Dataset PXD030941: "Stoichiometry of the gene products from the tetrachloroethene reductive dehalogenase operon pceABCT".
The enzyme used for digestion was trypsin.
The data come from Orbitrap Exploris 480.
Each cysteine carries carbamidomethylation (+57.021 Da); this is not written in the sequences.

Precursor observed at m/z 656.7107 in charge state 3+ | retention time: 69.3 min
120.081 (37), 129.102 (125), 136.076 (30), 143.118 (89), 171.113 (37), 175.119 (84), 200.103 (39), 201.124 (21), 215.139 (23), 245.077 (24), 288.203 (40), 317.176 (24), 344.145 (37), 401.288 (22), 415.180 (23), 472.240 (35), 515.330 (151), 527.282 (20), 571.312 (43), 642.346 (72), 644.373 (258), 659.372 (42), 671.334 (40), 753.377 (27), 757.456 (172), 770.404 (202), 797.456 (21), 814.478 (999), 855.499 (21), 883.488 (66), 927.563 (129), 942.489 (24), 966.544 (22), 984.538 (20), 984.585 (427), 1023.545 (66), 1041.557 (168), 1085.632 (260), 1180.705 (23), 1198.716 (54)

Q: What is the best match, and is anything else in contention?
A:
* VKDEVAQLTGIGLENIIR (confident)

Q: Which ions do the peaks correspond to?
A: internal-VA-CO 143.118, internal-VA 171.113, y1 175.119, internal-AQ 200.103, internal-LT 215.139, internal-DE 245.077, y2 288.203, internal-DEV 344.145, y3 401.288, internal-DEVA 415.180, b4 472.240, y4 515.330, b5 571.312, b6 642.346, y5 644.373, b7-NH3 753.377, y6 757.456, b7 770.404, y7-NH3 797.456, y7 814.478, a8 855.499, b8 883.488, y8 927.563, b9 984.538, y9 984.585, b10-H2O 1023.545, b10 1041.557, y10 1085.632, y11-H2O 1180.705, y11 1198.716

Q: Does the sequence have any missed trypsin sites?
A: The peptide has 1, after K2.

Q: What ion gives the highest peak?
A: The ion observed at m/z 814.478 is y7. It represents the last 7 residues (GLENIIR), charge 1+.